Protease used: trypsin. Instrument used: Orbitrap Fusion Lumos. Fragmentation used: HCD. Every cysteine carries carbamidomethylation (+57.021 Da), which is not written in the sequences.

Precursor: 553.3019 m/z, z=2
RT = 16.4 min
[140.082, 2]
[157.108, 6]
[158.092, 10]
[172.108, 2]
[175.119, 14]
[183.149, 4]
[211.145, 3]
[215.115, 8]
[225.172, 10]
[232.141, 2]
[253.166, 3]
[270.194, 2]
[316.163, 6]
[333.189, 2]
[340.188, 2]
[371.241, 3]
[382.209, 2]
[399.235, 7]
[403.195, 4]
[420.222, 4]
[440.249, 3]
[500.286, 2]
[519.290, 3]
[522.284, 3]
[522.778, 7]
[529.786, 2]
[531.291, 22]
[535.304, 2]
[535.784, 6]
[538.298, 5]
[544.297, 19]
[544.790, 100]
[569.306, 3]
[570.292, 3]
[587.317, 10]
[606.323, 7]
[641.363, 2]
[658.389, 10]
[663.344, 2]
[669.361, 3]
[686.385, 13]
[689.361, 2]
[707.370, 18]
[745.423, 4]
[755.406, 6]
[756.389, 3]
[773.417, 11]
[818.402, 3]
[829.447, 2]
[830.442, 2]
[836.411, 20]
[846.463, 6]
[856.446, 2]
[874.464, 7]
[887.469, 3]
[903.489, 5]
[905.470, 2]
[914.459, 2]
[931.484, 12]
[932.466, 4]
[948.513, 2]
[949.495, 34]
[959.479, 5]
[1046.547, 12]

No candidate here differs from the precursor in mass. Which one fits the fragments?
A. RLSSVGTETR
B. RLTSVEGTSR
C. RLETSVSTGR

Answer: C, RLETSVSTGR.

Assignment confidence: 99%
Assigned peaks: 157.11 -> y1-H2O+, 158.09 -> y1-NH3+, 175.12 -> y1+, 215.12 -> y2-NH3+, 232.14 -> y2+, 253.17 -> b2-NH3+, 270.19 -> b2+, 316.16 -> y3-NH3+, 333.19 -> y3+, 371.24 -> a3+, 382.21 -> b3-NH3+, 399.24 -> b3+, 403.20 -> y4-NH3+, 420.22 -> y4+, 500.29 -> b4+, 519.29 -> y5+, 544.30 -> precursor-H2O++, 544.79 -> precursor-NH3++, 569.31 -> b5-H2O+, 570.29 -> b5-NH3+, 587.32 -> b5+, 606.32 -> y6+, 658.39 -> a6+, 669.36 -> b6-NH3+, 686.39 -> b6+, 689.36 -> y7-H2O+, 707.37 -> y7+, 745.42 -> a7+, 755.41 -> b7-H2O+, 756.39 -> b7-NH3+, 773.42 -> b7+, 818.40 -> y8-H2O+, 836.41 -> y8+, 856.45 -> b8-H2O+, 874.46 -> b8+, 903.49 -> a9+, 914.46 -> b9-NH3+, 931.48 -> b9+, 932.47 -> y9-NH3+, 949.50 -> y9+